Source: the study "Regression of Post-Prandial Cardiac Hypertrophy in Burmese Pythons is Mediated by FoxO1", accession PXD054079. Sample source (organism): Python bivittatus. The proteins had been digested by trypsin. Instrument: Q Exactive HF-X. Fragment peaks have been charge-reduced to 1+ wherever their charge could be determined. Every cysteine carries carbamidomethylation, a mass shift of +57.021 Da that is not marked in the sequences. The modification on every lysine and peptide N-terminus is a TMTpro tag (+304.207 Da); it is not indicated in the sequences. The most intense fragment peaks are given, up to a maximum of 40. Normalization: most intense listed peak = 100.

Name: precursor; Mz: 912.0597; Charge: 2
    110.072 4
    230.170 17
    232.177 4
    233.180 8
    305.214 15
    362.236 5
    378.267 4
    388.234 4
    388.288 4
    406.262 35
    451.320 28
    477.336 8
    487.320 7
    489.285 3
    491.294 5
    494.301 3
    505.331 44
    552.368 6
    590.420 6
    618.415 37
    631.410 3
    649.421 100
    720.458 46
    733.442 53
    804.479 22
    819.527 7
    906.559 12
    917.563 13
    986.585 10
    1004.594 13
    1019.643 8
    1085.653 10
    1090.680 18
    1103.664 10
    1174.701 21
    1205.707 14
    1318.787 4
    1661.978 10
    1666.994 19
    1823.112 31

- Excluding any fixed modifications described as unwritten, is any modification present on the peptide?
  Yes. Reportable: deamidation on N4.

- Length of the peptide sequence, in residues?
  Residue count: 12.

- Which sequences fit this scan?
  TVIN[Deamidated]ALSVAPTK
Match confidence: firm, 99%

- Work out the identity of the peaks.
  m/z 305.214: cleaved tag
m/z 378.267: a1+
m/z 406.262: b1+
m/z 451.320: y1+
m/z 477.336: a2+
m/z 487.320: b2-H2O+
m/z 505.331: b2+
m/z 552.368: y2+
m/z 590.420: a3+
m/z 618.415: b3+
m/z 631.410: y3-H2O+
m/z 649.421: y3+
m/z 720.458: y4+
m/z 733.442: b4+
m/z 804.479: b5+
m/z 819.527: y5+
m/z 906.559: y6+
m/z 917.563: b6+
m/z 986.585: b7-H2O+
m/z 1004.594: b7+
m/z 1019.643: y7+
m/z 1085.653: b8-H2O+
m/z 1090.680: y8+
m/z 1103.664: b8+
m/z 1174.701: b9+
m/z 1205.707: y9+
m/z 1318.787: y10+
m/z 1823.112: precursor+

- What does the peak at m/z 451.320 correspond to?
  The peak at m/z 451.320 is y1+: the last residue (K), charge 1+.

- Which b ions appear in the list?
  b1, b2, b3, b4, b5, b6, b7, b8 and b9.